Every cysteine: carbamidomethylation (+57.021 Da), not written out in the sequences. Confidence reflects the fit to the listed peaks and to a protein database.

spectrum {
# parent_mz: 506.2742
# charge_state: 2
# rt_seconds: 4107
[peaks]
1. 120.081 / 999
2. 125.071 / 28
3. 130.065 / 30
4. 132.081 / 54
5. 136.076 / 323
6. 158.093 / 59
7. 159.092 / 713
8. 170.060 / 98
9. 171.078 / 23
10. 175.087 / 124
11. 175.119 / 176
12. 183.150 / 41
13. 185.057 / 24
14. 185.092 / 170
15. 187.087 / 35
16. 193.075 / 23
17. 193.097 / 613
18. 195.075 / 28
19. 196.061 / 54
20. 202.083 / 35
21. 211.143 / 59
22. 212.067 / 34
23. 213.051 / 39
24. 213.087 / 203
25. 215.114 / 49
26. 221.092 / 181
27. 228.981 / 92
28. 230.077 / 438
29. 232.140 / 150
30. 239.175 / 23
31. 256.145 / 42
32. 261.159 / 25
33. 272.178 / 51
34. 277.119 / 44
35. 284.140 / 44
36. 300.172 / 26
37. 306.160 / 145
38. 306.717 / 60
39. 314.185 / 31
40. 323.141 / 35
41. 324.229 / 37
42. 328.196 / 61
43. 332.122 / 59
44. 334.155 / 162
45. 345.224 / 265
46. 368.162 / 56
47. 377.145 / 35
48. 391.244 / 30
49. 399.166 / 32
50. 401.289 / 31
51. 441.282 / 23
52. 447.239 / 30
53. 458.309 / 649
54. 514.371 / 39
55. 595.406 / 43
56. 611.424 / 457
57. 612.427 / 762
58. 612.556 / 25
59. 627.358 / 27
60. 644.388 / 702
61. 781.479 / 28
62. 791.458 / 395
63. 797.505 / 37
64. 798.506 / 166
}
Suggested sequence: GYFWILGR, probability 99%
Modifications: none
Calculated mass: 1010.5338 Da
Backbone bonds with an ion: 6 of 7
Residues whose order the peaks leave open: G1-Y2
Matched peaks: y1 (175.119), y2 (232.140), y3 (345.224), y4 (458.309), y5 (644.388), y6 (791.458), b2 (221.092), b3 (368.162), y1-NH3 (158.093), y2-NH3 (215.114), y3-NH3 (328.196), y4-NH3 (441.282), y5-NH3 (627.358), y5-NH3²⁺ (314.185), a2 (193.097), int(WI-CO) (272.178), int(WI) (300.172), int(FW-CO) (306.160), int(FW) (334.155), int(FWI) (447.239), F immonium (120.081), Y immonium (136.076), W immonium (159.092)

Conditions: The sample was digested using trypsin. Note that the data were acquired on Orbitrap Exploris 480 with HCD fragmentation.